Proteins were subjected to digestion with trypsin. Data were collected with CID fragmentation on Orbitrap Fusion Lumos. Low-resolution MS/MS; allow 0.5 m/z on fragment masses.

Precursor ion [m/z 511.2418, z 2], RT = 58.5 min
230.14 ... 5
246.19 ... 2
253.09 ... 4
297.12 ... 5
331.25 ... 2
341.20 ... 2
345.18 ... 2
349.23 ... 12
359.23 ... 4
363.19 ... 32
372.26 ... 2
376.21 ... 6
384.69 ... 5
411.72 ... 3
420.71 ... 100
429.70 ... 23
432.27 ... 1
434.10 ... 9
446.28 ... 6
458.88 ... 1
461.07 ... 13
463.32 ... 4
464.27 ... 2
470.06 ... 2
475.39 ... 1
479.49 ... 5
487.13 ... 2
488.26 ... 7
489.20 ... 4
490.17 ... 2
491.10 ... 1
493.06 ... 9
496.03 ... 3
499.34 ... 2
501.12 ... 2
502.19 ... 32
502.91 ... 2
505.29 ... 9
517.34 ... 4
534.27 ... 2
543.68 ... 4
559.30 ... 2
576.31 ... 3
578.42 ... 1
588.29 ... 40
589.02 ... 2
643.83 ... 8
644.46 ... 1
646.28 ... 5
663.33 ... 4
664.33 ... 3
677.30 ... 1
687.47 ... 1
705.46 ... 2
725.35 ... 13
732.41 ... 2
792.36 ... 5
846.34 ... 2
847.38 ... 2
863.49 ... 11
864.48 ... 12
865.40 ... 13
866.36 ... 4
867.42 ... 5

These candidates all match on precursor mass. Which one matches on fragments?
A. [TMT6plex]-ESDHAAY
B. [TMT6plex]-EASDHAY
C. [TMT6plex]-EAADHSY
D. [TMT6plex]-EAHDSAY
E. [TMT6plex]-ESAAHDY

E; [TMT6plex]-ESAAHDY.

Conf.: 0.99
Fragment assignments:
  253.09 y4++
  297.12 y2
  359.23 b1
  363.19 b5++
  420.71 b6++
  434.10 y3
  446.28 b2
  499.34 b3-H2O
  502.19 precursor-H2O++
  505.29 y4
  517.34 b3
  576.31 y5
  588.29 b4
  663.33 y6
  725.35 b5